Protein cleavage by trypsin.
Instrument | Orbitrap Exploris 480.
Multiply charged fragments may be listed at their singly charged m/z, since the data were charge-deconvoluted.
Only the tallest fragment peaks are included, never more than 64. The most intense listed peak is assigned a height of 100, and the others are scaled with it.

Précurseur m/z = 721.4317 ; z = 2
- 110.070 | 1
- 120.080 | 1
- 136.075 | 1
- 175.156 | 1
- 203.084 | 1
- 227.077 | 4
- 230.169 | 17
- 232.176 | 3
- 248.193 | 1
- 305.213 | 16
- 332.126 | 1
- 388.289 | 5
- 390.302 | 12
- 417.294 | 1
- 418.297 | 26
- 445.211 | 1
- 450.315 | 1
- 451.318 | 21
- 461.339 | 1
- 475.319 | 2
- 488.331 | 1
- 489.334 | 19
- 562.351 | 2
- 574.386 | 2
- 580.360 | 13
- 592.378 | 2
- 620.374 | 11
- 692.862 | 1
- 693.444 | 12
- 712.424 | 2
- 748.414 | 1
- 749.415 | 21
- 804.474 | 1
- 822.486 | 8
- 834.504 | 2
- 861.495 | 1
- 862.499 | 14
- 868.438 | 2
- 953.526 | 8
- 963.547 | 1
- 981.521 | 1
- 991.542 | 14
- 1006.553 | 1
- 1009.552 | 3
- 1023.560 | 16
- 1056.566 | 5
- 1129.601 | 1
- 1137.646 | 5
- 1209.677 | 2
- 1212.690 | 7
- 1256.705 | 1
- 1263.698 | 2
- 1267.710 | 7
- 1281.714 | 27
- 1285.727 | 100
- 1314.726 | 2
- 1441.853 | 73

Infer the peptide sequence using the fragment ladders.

Precursor: m/z 721.4317; charge: 2+; neutral mass: 1440.849 Da.

y ladder (C-terminus first), start = water + proton (19.018):
y1 451.318: +432.300 = K(+304.21)
y2 580.360: +129.042 = E
y3 693.444: +113.084 = L/I
y4 822.486: +129.042 = E
y5 953.526: +131.040 = M
The gap from the last y ion to the whole peptide (MH+) is 488.33, which corresponds to tentatively A + L/I, after taking off the terminal +304.21, order unknown

Reading the b ions from the N-terminus, with a proton (1.007) as the start:
b1 418.297: +417.290 = L/I with the terminal +304.21
b2 489.334: +71.037 = A
b3 620.374: +131.040 = M
b4 749.415: +129.041 = E
b5 862.499: +113.084 = L/I
b6 991.542: +129.043 = E
The whole peptide (MH+ - H2O) lies 432.30 above the last b ion, matching K(+304.21)

Spectrum assigned to [+304.2071]-LAMELEK[+304.2071] (calc. 1440.851 Da). Note that the steps do not separate L from I.

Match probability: 99%
Annotation: [(305.213, "cleaved tag"), (332.126, "int(AME)"), (390.302, "a1"), (418.297, "b1"), (445.211, "int(AMEL)"), (451.318, "y1"), (461.339, "a2"), (489.334, "b2"), (562.351, "y2-18"), (580.360, "y2"), (592.378, "a3"), (620.374, "b3"), (693.444, "y3"), (712.424, "parent-18^2"), (749.415, "b4"), (804.474, "y4-18"), (822.486, "y4"), (834.504, "a5"), (862.499, "b5"), (953.526, "y5"), (963.547, "a6"), (991.542, "b6"), (1006.553, "y6-18"), (1441.853, "parent")]